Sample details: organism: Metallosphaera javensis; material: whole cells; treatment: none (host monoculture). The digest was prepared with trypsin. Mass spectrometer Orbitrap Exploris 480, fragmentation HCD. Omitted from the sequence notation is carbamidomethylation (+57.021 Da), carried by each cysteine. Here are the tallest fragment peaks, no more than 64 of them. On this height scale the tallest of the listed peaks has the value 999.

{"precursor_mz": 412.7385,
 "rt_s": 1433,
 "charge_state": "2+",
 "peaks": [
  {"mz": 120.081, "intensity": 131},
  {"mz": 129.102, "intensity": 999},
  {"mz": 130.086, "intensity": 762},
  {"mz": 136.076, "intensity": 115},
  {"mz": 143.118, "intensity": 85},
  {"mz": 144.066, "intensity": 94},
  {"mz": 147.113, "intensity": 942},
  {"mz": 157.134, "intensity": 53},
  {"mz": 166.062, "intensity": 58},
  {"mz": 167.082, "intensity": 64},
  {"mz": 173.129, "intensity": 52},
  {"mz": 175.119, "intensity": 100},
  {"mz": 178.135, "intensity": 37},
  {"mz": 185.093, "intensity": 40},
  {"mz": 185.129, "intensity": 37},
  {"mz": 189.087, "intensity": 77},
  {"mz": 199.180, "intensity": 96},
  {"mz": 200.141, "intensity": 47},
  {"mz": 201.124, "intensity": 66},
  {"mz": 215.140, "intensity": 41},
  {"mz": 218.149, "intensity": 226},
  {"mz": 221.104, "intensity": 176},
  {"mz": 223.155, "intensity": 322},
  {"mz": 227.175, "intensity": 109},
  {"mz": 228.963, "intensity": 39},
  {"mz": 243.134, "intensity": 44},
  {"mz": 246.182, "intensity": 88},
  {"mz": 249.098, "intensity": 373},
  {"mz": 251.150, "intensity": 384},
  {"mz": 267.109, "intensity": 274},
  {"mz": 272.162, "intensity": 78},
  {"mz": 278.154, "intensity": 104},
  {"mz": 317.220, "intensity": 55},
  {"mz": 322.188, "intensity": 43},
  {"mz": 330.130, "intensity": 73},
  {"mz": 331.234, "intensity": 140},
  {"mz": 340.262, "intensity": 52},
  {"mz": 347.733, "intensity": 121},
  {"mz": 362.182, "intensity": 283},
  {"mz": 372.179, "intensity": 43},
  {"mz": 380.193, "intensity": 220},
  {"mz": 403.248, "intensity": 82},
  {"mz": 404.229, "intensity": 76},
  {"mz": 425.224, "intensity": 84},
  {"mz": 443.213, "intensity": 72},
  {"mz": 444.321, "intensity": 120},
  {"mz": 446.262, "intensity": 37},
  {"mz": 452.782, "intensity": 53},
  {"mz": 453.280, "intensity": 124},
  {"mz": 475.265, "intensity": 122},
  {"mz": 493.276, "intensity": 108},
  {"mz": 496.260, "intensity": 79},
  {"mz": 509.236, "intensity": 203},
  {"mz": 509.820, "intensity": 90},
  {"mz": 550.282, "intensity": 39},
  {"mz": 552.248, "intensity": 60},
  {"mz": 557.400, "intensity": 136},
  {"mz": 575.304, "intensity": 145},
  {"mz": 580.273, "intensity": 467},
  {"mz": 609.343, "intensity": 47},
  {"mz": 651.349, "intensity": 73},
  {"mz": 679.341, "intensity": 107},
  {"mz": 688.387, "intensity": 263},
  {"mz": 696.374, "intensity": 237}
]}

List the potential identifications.
KSLAFMK (0.99)

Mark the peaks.
* 120.081 = immonium F
* 129.102 = y1-H2O
* 130.086 = y1-NH3
* 147.113 = y1
* 272.162 = int SLA
* 278.154 = y2
* 404.229 = p-NH3++
* 425.224 = y3
* 496.260 = y4
* 609.343 = y5
* 696.374 = y6
Another precursor seems to contribute: EHIILAK (2+, m/z 412.26): y2 218.149, b2 267.109, y3 331.234, b3 380.193, y4 444.321, b4 493.276, y5 557.400